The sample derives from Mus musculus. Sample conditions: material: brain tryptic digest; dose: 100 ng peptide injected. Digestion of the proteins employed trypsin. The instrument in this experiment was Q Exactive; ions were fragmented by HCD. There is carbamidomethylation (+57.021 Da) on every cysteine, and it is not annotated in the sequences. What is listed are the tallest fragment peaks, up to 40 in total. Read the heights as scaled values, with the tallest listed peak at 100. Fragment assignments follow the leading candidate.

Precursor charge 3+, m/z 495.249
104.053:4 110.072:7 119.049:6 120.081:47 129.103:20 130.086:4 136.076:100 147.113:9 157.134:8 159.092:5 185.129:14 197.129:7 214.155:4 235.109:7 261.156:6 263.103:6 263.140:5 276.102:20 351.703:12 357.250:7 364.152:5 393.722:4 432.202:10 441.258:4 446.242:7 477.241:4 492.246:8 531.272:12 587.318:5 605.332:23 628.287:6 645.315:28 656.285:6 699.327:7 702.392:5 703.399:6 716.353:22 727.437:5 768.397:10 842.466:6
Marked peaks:
120.081: F immonium
136.076: Y immonium
235.109: internal YA
263.103: internal FD
276.102: y2
364.152: internal TFD
432.202: y3
441.258: internal ANVR
477.241: b8++
492.246: b4
531.272: y4
587.318: b5-H2O
605.332: b5
628.287: y5-NH3
645.315: y5
699.327: y6-NH3
716.353: y6
768.397: b6
Hits:
- KTFDLYANVRPC | 99%
Modifications: only the fixed ones
Calculated monoisotopic mass: 1482.7289 Da
Matched intensity: 67%
Organism: Mus musculus
Peptide ends: one end was not made by the enzyme
Order not fixed by the main ion series: K1-D4, P11-C12